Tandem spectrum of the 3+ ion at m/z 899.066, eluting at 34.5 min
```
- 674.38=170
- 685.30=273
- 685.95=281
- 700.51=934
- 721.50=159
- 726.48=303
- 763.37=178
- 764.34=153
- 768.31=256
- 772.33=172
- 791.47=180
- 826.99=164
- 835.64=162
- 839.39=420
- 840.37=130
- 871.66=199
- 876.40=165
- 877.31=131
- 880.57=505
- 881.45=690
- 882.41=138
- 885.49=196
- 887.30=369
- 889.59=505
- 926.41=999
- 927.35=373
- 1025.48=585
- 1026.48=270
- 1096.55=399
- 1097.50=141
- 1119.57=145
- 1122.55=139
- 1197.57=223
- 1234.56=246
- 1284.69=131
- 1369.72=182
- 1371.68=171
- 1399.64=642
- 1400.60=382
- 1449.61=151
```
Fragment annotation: y6 at 768.31; b7 at 772.33; b14-H2O(2+) at 791.47; y7 at 839.39; y7 isotope at 840.37; b16-H2O(2+) at 876.40; b16(2+) at 885.49; y8 at 926.41; y8 isotope at 927.35; y9 at 1025.48; y9 isotope at 1026.48; y10 at 1096.55; y10 isotope at 1097.50; y11 at 1197.57; y12 at 1284.69; y13 at 1371.68
Candidate: PTKDVAC(cam)YC(cam)TQSSTAVSAC(cam)NEFAK
Posterior probability: 90%
Chemical formula: C111H175N31O41S3
Calculated monoisotopic mass: 2694.1724 Da
Intensity explained: 40%
Source protein: Rhodanese domain-containing protein (CHLRE_01g028950v5, A0A2K3E6L6)
Position in protein: 97-120
Species: Chlamydomonas reinhardtii
Precursor neutral mass: 2694.176 Da
Cleavage: one end was not made by the enzyme
Stretches of unproven order: P1-C7, Y8-Q11, C19-K24

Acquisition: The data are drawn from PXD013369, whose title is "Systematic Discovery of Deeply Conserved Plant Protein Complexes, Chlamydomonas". In terms of species, the sample is from Chlamydomonas reinhardtii. Protease for the digest: trypsin. MS/MS fragmentation: CID. The fragment scans are low resolution (about ±0.5 m/z).